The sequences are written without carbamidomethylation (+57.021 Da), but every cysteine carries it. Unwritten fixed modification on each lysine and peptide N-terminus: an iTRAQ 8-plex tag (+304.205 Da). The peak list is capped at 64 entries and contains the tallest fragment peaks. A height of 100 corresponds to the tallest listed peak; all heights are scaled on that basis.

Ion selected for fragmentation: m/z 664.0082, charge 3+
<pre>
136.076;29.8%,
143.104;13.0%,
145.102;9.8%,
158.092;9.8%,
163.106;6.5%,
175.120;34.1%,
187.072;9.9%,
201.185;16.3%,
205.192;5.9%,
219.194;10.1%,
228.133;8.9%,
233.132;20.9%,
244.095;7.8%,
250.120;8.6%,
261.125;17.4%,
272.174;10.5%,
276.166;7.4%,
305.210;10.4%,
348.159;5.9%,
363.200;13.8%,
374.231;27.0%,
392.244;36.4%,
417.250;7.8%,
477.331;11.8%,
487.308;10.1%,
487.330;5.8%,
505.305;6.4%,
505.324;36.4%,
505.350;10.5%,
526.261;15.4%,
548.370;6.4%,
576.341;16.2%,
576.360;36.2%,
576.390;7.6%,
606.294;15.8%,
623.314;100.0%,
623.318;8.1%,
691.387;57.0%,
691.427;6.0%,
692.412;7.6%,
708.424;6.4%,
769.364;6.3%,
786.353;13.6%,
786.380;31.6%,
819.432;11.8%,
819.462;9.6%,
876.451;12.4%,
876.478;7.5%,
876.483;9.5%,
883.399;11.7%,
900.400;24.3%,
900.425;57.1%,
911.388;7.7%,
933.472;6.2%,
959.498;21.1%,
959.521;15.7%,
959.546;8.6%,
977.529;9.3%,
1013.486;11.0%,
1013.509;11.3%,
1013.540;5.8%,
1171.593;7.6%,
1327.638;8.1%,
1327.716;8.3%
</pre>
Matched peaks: 623.314 is y(5), 900.425 is y(7), 691.387 is b(4), 392.244 is b(1), 505.324 is b(2), 576.360 is b(3), 175.120 is y(1), 786.380 is y(6), 136.076 is Y immonium, 261.125 is internal YP, 606.294 is y(5)-NH3, 959.521 is b(7)-H2O, 526.261 is y(4), 363.200 is y(3), 477.331 is a(2), 883.399 is y(7)-NH3, 1013.509 is y(8), 187.072 is internal AD, 158.092 is y(1)-NH3, 819.462 is b(5), 977.529 is b(7), 228.133 is internal IN, 244.095 is internal DQ, 1171.593 is y(10), 876.478 is b(6), 276.166 is y(2), 548.370 is a(3), 769.364 is y(6)-NH3, 348.159 is internal PYS
Putative IDs: {"SLADQGTINYPYSTR": 0.99}
Modifications: only the fixed ones | Molecular formula: C80[13C]7H136N23[15N]O29 | Matched intensity: 62% | Protein: VWFA domain-containing protein (VWA8, A0ABI7Y807) | Protein positions: 964-978 | Taxon: Felis catus | Precursor neutral mass: 1989.003 Da | Residues the ladder does not order: none

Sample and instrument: Derived from Felis catus. Experimental condition: time: 7 days post-infection. The digestion used trypsin. Which instrument? TripleTOF 5600.